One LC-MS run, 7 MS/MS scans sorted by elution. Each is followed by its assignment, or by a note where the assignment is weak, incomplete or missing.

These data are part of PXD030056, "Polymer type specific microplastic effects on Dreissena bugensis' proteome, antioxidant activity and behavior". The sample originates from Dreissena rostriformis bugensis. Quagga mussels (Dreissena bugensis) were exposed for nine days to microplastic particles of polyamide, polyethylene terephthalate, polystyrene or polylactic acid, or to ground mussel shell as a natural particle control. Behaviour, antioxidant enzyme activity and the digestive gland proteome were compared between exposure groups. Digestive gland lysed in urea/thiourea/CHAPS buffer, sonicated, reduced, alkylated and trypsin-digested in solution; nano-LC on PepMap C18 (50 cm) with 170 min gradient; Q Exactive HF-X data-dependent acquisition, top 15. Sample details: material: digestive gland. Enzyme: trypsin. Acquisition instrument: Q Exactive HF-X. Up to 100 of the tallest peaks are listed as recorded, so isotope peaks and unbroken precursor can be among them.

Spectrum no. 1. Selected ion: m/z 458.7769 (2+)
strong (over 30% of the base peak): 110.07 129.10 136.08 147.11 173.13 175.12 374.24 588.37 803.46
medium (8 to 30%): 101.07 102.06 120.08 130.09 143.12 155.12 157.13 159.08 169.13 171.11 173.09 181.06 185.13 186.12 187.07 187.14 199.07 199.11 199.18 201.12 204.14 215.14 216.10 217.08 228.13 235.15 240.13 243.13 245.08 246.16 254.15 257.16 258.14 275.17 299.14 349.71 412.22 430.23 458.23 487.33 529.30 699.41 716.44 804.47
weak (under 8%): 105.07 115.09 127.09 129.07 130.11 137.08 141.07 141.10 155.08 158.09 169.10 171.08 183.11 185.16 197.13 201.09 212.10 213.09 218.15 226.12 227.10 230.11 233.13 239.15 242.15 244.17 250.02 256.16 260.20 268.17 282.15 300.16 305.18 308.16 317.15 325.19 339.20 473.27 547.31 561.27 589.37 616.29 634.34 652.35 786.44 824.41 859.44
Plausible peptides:
1. LSQTIVQK	99%
Bond coverage: 7 of 7
Peak assignments: 147.11 is y1+; 275.17 is y2+; 374.24 is y3+; 487.33 is y4+; 244.17 is y4++; 588.37 is y5+; 803.46 is y7+; 201.12 is b2+; 430.23 is b4+; 129.10 is y1-H2O+; 130.09 is y1-NH3+; 257.16 is y2-H2O+; 258.14 is y2-NH3+; 699.41 is y6-NH3+; 349.71 is y6-H2O++; 786.44 is y7-NH3+; 183.11 is b2-H2O+; 173.13 is a2+; 299.14 is internal SQT-H2O; 317.15 is internal SQT; 101.07 is imm. Q; 130.11 is y1-H2O+ iso1; 589.37 is y5+ iso1; 804.47 is y7+ iso1

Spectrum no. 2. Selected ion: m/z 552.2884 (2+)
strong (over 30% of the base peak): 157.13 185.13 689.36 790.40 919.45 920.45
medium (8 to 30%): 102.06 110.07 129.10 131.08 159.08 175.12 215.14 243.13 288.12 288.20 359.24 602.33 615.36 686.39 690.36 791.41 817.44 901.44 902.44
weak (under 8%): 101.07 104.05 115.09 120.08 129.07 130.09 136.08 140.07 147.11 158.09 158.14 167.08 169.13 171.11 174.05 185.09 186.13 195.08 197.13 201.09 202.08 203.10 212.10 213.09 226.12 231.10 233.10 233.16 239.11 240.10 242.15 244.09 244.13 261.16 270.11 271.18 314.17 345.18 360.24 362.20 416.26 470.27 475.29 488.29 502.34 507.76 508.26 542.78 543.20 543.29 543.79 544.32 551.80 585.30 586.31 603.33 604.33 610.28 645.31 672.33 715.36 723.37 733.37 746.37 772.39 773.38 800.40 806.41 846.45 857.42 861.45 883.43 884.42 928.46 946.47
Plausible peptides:
1. ALETSNEALR	99%
Bond coverage: 8 of 9
Peak assignments: 175.12 is y1+; 288.20 is y2+; 359.24 is y3+; 488.29 is y4+; 602.33 is y5+; 689.36 is y6+; 345.18 is y6++; 790.40 is y7+; 919.45 is y8+; 185.13 is b2+; 314.17 is b3+; 158.09 is y1-NH3+; 271.18 is y2-NH3+; 470.27 is y4-H2O+; 585.30 is y5-NH3+; 672.33 is y6-NH3+; 772.39 is y7-H2O+; 773.38 is y7-NH3+; 901.44 is y8-H2O+; 507.76 is y9-H2O++; 508.26 is y9-NH3++; 157.13 is a2+; 201.09 is internal EA; 202.08 is internal SN; 203.10 is internal ET-CO; 213.09 is internal ET-H2O; 215.14 is internal LE-CO; 231.10 is internal ET; 243.13 is internal LE; 244.09 is internal NE; 102.06 is imm. E; 158.14 is a2+ iso1; 186.13 is b2+ iso1; 360.24 is y3+ iso1; 586.31 is y5-NH3+ iso1; 603.33 is y5+ iso1; 690.36 is y6+ iso1; 791.41 is y7+ iso1; 902.44 is y8-H2O+ iso1; 920.45 is y8+ iso1

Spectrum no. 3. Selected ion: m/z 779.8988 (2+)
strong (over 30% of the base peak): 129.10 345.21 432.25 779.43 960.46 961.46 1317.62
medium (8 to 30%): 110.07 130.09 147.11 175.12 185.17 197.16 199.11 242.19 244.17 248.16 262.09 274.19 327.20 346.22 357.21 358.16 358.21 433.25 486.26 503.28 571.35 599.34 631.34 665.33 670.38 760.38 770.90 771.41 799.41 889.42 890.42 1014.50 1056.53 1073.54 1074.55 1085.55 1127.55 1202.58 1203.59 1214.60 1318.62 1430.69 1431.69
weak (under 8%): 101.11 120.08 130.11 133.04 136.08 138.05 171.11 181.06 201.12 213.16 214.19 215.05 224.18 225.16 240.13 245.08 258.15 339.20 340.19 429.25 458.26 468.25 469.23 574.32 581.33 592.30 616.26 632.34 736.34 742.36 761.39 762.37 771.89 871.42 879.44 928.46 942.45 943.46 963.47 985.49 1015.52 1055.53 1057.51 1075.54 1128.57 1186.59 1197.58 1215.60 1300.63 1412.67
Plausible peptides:
1. IVNM(+15.99)ADQTQLANPK	95%
Bond coverage: 9 of 13
Peak assignments: 147.11 is y1+; 244.17 is y2+; 358.21 is y3+; 429.25 is y4+; 670.38 is y6+; 1014.50 is y9+; 1085.55 is y10+; 213.16 is b2+; 327.20 is b3+; 889.42 is b8+; 1412.67 is b13+; 129.10 is y1-H2O+; 130.09 is y1-NH3+; 1214.60 is y11-H2O+; 185.17 is a2+; 770.90 is prec-H2O++; 101.11 is imm. K; 130.11 is y1-H2O+ iso1; 771.41 is prec-H2O++ iso1; 890.42 is b8+ iso1; 1215.60 is y11-H2O+ iso1

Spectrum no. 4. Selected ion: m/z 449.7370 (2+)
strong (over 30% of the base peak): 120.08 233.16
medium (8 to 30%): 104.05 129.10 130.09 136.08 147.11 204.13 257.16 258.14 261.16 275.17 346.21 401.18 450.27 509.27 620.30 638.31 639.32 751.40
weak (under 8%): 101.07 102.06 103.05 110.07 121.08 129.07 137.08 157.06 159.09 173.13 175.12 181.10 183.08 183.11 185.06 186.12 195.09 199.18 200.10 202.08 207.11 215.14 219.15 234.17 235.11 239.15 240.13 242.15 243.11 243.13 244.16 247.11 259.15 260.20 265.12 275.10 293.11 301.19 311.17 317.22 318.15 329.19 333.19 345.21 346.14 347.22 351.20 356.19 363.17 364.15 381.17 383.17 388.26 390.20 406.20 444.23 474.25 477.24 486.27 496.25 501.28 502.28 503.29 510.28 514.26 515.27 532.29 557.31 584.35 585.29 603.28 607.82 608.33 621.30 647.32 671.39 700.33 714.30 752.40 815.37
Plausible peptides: none found

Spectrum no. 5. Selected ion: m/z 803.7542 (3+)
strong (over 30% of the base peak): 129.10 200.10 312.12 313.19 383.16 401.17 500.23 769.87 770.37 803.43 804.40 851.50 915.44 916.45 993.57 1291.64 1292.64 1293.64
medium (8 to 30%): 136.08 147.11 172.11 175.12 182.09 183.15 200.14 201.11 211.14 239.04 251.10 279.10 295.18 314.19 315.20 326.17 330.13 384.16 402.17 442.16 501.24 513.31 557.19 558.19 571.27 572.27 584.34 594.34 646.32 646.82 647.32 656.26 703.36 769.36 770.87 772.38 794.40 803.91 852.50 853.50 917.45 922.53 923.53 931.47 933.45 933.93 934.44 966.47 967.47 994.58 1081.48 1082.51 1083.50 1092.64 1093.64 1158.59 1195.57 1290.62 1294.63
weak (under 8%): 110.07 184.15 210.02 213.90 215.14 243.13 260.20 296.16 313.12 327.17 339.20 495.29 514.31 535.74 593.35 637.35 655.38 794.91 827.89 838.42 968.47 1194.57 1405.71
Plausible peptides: none found

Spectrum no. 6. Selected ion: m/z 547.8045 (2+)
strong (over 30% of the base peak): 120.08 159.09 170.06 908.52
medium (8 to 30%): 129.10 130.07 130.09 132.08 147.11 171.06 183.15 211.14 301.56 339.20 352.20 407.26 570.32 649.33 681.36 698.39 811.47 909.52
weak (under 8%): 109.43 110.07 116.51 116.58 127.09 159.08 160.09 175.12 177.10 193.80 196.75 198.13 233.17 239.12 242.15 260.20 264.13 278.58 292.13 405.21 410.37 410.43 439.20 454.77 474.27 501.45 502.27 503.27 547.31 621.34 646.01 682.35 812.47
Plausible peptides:
1. WPLQYFLK	99%
Bond coverage: 7 of 7
Peak assignments: 147.11 is y1+; 260.20 is y2+; 407.26 is y3+; 570.32 is y4+; 698.39 is y5+; 811.47 is y6+; 908.52 is y7+; 454.77 is y7++; 129.10 is y1-H2O+; 130.09 is y1-NH3+; 681.36 is y5-NH3+; 183.15 is internal PL-CO; 211.14 is internal PL; 242.15 is internal LQ; 264.13 is internal QY-CO; 292.13 is internal QY; 339.20 is internal PLQ; 405.21 is internal LQY; 439.20 is internal QYF; 502.27 is internal PLQY; 649.33 is internal PLQYF; 120.08 is imm. F; 159.09 is imm. W; 160.09 is imm. W iso1; 503.27 is internal PLQY iso1; 682.35 is y5-NH3+ iso1; 812.47 is y6+ iso1; 909.52 is y7+ iso1

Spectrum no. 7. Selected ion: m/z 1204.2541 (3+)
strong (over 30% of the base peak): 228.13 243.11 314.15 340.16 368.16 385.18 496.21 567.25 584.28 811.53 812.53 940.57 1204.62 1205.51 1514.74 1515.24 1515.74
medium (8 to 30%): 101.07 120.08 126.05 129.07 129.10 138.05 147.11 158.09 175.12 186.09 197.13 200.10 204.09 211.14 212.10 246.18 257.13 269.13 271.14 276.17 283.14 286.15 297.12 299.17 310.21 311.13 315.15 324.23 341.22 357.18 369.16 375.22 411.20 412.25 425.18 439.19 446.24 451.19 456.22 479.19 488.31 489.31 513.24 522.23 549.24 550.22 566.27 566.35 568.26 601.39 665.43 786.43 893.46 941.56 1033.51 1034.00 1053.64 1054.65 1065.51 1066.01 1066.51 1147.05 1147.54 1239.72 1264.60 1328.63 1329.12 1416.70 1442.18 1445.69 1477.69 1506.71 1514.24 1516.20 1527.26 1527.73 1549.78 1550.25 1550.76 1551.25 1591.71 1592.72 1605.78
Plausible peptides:
1. GANAAQAPVLTFLDSHC(+57.02)EC(+57.02)NTNWLEPLLLEVK	99%
Bond coverage: 15 of 31
Peak assignments: 147.11 is y1+; 246.18 is y2+; 375.22 is y3+; 488.31 is y4+; 601.39 is y5+; 811.53 is y7+; 940.57 is y8+; 1053.64 is y9+; 1239.72 is y10+; 1514.24 is y25++; 1549.78 is y26++; 129.07 is b2+; 243.11 is b3+; 314.15 is b4+; 385.18 is b5+; 513.24 is b6+; 584.28 is b7+; 129.10 is y1-H2O+; 297.12 is b4-NH3+; 368.16 is b5-NH3+; 496.21 is b6-NH3+; 566.27 is b7-H2O+; 567.25 is b7-NH3+; 101.07 is a2+; 286.15 is a4+; 257.13 is internal ANA; 271.14 is internal AAQ; 310.21 is internal PVL; 324.23 is internal PLL; 566.35 is internal PLLLE; 665.43 is internal PLLLEV; 120.08 is imm. F; 315.15 is b4+ iso1; 369.16 is b5-NH3+ iso1; 489.31 is y4+ iso1; 568.26 is b7-NH3+ iso1; 812.53 is y7+ iso1; 1054.65 is y9+ iso1; 1514.74 is y25++ iso1; 1515.24 is y25++ iso2; 1515.74 is y25++ iso3
Likely also present: LNLAFVANLFNTYPALEKPDDM(+15.99)EVELIEETR/3 at m/z 1204.27, with 175.12 is y1+; 228.13 is b2+; 276.17 is y2+; 341.22 is b3+; 412.25 is b4+; 1264.60 is y10+; 1591.71 is y13+